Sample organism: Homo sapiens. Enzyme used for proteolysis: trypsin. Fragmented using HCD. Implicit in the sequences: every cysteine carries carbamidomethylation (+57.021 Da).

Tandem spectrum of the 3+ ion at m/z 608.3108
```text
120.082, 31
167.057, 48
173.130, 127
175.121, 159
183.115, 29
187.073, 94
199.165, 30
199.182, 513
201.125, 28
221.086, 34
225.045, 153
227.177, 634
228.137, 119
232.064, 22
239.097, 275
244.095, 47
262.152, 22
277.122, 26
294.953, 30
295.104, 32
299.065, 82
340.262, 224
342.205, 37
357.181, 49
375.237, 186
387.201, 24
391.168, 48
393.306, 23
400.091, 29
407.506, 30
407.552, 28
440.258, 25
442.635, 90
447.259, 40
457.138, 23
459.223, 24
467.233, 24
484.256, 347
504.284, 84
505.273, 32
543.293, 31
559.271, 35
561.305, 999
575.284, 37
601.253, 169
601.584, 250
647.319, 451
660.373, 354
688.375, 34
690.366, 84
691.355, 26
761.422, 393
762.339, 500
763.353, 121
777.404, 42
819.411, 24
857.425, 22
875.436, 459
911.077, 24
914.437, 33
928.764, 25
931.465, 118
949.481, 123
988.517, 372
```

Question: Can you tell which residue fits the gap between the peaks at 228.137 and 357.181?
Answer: The two peaks differ by 129.044; this matches glutamate (E), residue mass 129.043.

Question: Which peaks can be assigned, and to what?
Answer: y1 +R = 175.121, y2 +S = 262.152, y3 +L = 375.237, y4 +E = 504.284, y5 +G = 561.305, y6 +V = 660.373, y7 +T = 761.422, y9 +GM = 949.481, b2 +LN = 228.137, b3 +E = 357.181, b6 +FLA = 688.375, b9 +GEG = 931.465, y5-H2O = 543.293, y8-NH3 = 875.436, y11-H2O++ = 559.271, b8-NH3 = 857.425, b9-NH3 = 914.437, int. GEG = 244.095, int. NEF = 391.168, imm. F = 120.082

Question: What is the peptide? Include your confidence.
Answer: LNEFLAGEGMTVGELSR
Confidence: 99%